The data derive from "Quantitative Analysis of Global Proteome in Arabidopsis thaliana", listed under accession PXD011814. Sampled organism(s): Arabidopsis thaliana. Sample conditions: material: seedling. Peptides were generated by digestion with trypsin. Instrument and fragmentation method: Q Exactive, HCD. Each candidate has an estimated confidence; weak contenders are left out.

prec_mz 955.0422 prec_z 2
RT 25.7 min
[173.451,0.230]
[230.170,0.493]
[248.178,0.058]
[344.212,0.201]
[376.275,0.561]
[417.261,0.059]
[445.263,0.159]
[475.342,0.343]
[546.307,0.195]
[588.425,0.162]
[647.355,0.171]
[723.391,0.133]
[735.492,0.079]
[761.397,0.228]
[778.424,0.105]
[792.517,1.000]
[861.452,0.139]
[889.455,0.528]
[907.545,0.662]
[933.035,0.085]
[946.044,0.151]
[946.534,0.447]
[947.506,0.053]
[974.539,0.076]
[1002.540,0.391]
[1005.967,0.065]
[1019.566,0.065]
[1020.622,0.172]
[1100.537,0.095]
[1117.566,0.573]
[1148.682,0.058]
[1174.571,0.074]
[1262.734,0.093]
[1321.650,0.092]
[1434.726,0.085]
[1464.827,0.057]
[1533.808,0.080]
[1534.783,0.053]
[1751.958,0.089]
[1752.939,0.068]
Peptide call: (+229.16)-NTTTNQIN(+0.98)GFIVK(+229.16) (confidence 99%)
Formula: C79[13C]8H143N19[15N]2O26 | Calculated monoisotopic mass: 1908.0722 Da | Explained intensity: 86% | Bond coverage: 12 of 12 | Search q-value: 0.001 | Precursor neutral mass: 1908.070 Da | Order taken from the database: none
What each peak is: intact tag = 230.170, b1 = 344.212, y1 = 376.275, a2 = 417.261, b2 = 445.263, y2 = 475.342, b3 = 546.307, y3 = 588.425, b4 = 647.355, y4 = 735.492, b5 = 761.397, y5 = 792.517, b6 = 889.455, y6 = 907.545, prec-H2O^2 = 946.044, prec-NH3^2 = 946.534, a7 = 974.539, b7 = 1002.540, y7 = 1020.622, b8-NH3 = 1100.537, b8 = 1117.566, y8 = 1148.682, y9 = 1262.734, b10 = 1321.650, b11 = 1434.726, y11 = 1464.827, b12 = 1533.808